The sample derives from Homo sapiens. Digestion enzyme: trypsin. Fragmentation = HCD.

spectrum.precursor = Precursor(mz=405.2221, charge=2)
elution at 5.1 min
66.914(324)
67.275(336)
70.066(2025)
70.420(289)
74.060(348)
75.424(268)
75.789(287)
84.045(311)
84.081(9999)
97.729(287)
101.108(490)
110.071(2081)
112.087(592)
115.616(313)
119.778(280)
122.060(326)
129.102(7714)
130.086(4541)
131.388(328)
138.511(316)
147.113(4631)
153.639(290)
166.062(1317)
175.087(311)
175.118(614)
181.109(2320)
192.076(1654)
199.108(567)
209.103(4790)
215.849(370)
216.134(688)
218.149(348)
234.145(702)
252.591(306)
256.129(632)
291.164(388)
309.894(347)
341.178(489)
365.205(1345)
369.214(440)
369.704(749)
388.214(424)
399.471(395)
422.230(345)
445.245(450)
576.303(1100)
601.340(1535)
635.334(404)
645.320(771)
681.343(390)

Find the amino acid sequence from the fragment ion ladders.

Precursor m/z = 405.2221, charge = 2+, neutral mass = 808.430 Da.

Stepping through the y ions from the C-terminus, beginning from water plus a proton (19.018):
y1 147.113: +128.095 = K
y2 234.145: +87.032 = S
y3 291.164: +57.019 = G
y4 388.214: +97.050 = P
y5 445.245: +57.031 = G
y6 601.340: +156.095 = R
Last y ion to whole peptide (MH+): 208.10 = a gap that may be A + H (this step gives no order)

b series read N-terminus first; origin at a proton (1.007):
b2 209.103: +208.096 = a gap that may be A + H (this step gives no order)
b3 365.205: +156.102 = R
b4 422.230: +57.025 = G
b6 576.303: +154.073 = a gap that may be G + P (this step gives no order)
From the last b ion to the whole peptide (MH+, less water): 215.12 = a gap that may be K + S (this step gives no order)

The steps fix (208.096 Da)RGPGSK, where a mass stands for residues that they leave open.

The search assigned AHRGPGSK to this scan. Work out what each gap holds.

Gap 208.096 -> AH (208.096)
The peptide's calculated mass is 808.430 Da.

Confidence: firm
Fragment matches:
70.066 imm P
84.081 imm K-17
101.108 imm K
110.071 imm H
112.087 imm R-17
129.102 y1-18
130.086 y1-17
147.113 y1
181.109 a2
209.103 b2
216.134 y2-18
234.145 y2
291.164 y3
365.205 b3
369.704 y7(2+)
388.214 y4
422.230 b4
445.245 y5
576.303 b6
601.340 y6
645.320 b7-18